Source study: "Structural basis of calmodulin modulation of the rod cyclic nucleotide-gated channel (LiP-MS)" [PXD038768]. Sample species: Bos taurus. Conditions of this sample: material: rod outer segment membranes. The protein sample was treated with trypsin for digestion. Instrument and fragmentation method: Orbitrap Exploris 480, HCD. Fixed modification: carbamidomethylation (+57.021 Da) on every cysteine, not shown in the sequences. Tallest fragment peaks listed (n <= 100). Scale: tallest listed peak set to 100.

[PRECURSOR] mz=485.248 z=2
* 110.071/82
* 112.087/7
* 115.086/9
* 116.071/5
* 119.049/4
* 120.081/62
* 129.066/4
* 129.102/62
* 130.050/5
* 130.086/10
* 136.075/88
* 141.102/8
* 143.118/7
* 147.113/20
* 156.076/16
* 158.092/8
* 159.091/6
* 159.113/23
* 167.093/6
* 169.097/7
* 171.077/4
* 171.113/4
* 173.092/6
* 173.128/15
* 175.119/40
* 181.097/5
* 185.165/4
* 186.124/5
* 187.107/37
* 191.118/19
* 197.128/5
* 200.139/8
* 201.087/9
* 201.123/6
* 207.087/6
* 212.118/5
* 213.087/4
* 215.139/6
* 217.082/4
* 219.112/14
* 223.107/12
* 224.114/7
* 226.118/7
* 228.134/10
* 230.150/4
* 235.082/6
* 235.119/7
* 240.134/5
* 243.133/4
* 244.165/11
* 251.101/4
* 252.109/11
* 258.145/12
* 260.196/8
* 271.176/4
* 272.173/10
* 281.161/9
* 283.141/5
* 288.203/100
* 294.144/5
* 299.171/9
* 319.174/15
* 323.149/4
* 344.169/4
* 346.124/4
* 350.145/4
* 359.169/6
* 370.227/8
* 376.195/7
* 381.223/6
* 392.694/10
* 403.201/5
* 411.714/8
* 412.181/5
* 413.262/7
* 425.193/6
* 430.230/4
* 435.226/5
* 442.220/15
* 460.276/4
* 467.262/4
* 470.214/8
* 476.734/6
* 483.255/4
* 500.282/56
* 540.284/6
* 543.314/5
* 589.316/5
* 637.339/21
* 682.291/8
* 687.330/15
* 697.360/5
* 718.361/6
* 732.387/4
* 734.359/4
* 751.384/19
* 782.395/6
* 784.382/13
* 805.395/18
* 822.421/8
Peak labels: 175.119 y1+ +R | 288.203 y2+ +L | 500.282 y4+ +PD | 637.339 y5+ +H | 319.174 y5++ | 751.384 y6+ +N | 376.195 y6++ | 822.421 y7+ +A | 411.714 y7++ | 219.112 b2+ +FA | 470.214 b4+ +NH | 682.291 b6+ +PD | 158.092 y1-NH3+ | 271.176 y2-NH3+ | 483.255 y4-NH3+ | 734.359 y6-NH3+ | 805.395 y7-NH3+ | 403.201 y7-NH3++ | 191.118 a2+ | 442.220 a4+ | 476.734 parent-NH3++ | 213.087 PD internal | 224.114 NH-CO internal | 235.119 HP internal | 252.109 NH internal | 323.149 ANH internal | 350.145 HPD internal | 110.071 immonium H | 112.087 immonium R-NH3 | 120.081 immonium F
Suggested sequence: FANHPDLR
Est. probability: 99%
Modified residues: none; Chemical formula: C43H64N14O12; Intensity explained: 46%; From protein: NADH dehydrogenase [ubiquinone] iron-sulfur protein 3, mitochondrial (NDUFS3, P23709); Protein's organism: Bos taurus; Measured neutral mass: 968.481 Da; Order not fixed by the main ion series: P5-D6